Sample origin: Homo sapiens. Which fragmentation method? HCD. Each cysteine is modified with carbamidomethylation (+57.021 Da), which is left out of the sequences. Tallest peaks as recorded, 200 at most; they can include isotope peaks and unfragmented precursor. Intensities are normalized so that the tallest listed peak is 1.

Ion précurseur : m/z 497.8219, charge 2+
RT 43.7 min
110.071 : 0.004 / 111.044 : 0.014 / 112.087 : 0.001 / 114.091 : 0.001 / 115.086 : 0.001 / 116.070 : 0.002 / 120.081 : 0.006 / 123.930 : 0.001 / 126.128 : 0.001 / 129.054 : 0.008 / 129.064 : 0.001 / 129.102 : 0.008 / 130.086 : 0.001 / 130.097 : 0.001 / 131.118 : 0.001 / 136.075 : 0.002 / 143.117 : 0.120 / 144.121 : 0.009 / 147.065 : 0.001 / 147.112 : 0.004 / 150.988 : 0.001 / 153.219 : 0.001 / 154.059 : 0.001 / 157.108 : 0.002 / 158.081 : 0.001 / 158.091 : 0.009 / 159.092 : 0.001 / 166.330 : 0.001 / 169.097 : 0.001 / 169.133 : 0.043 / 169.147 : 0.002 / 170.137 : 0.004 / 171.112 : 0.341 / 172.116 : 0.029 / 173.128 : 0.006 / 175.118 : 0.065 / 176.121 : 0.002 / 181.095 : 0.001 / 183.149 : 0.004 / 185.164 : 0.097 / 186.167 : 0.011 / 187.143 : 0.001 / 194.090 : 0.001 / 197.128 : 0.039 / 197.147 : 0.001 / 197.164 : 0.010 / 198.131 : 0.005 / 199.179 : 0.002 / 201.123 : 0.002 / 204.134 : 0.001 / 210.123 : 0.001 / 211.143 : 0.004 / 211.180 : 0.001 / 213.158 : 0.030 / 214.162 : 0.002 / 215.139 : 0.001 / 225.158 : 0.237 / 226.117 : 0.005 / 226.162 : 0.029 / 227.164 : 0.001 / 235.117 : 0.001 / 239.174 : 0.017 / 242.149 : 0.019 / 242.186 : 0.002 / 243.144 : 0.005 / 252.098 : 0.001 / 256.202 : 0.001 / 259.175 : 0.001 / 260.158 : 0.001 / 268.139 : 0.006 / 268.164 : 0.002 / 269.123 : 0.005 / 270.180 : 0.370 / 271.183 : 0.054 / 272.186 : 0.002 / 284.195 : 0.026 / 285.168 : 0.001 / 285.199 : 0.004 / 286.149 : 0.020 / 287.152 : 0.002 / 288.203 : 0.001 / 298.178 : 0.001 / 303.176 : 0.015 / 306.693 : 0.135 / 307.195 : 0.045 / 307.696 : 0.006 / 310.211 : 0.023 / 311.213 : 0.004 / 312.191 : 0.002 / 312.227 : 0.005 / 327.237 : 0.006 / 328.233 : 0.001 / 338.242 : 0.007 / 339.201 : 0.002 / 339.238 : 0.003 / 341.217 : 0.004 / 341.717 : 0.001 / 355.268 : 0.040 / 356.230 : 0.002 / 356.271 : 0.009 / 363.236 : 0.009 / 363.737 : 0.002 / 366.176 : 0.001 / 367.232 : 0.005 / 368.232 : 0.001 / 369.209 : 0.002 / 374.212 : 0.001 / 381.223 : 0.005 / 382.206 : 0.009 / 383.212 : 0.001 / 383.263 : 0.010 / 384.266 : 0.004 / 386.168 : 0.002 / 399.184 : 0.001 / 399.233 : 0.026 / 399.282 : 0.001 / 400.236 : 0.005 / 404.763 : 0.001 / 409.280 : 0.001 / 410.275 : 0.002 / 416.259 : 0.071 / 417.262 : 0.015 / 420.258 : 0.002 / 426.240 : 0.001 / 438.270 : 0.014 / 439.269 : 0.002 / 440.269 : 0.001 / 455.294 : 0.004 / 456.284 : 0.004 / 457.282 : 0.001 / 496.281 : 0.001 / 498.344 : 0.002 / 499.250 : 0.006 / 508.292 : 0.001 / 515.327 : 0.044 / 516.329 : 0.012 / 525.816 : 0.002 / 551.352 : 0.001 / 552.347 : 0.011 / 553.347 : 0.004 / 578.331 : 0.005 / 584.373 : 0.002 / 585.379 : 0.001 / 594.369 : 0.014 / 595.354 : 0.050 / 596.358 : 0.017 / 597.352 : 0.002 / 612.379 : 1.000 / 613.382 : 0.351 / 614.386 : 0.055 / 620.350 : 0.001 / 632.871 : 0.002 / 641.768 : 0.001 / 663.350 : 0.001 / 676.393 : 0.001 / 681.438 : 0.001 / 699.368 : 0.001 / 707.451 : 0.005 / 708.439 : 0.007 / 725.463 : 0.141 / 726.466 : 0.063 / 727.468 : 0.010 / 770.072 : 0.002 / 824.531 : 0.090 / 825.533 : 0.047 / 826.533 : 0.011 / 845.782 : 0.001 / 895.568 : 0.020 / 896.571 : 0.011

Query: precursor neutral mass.
(m/z − 1.00728) × 2 = 993.629 Da.

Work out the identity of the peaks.
y1 = 175.118; y2 = 303.176; y3 = 416.259; y4 = 515.327; y5 = 612.379; y5++ = 306.693; y6 = 725.463; y6++ = 363.236; y7 = 824.531; y8 = 895.568; b2 = 171.112; b3 = 270.180; b4 = 383.263; y1-H2O = 157.108; y1-NH3 = 158.091; y2-H2O = 285.168; y2-NH3 = 286.149; y3-NH3 = 399.233; y5-NH3 = 595.354; y5-NH3++ = 298.178; y6-NH3 = 708.439; a2 = 143.117; a3 = 242.186; a4 = 355.268; internal PV-CO = 169.133; internal IP-CO = 183.149; internal VI-CO = 185.164; internal PV = 197.128; internal IP = 211.143; internal VI = 213.158; internal LQ = 242.149; internal AVI = 284.195; internal VIP = 310.211; internal VLQ = 341.217; internal VIPV = 409.280; internal PVLQ = 438.270; R-NH3 immonium = 112.087; a2 isotope = 144.121; y1-NH3 isotope = 159.092; internal PV-CO isotope = 170.137; b2 isotope = 172.116; y1 isotope = 176.121; internal VI-CO isotope = 186.167; internal PV isotope = 198.131; internal VI isotope = 214.162; b3 isotope = 271.183; b3 2nd isotope = 272.186; internal AVI isotope = 285.199; y2-NH3 isotope = 287.152; y5++ isotope = 307.195; y5++ 2nd isotope = 307.696; internal VIP isotope = 311.213; a4 isotope = 356.271; y6++ isotope = 363.737; b4 isotope = 384.266; y3-NH3 isotope = 400.236; y3 isotope = 417.262; internal PVLQ isotope = 439.269; y4 isotope = 516.329; y5-NH3 isotope = 596.358; y5 isotope = 613.382; y5 2nd isotope = 614.386; y6 isotope = 726.466; y6 2nd isotope = 727.468; y7 isotope = 825.533; y7 2nd isotope = 826.533; y8 isotope = 896.571

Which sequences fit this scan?
1) VAVIPVLQR 0.99

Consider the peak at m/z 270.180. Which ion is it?
Identity of m/z 270.180: b3 - the first 3 residues (VAV), charge 1+.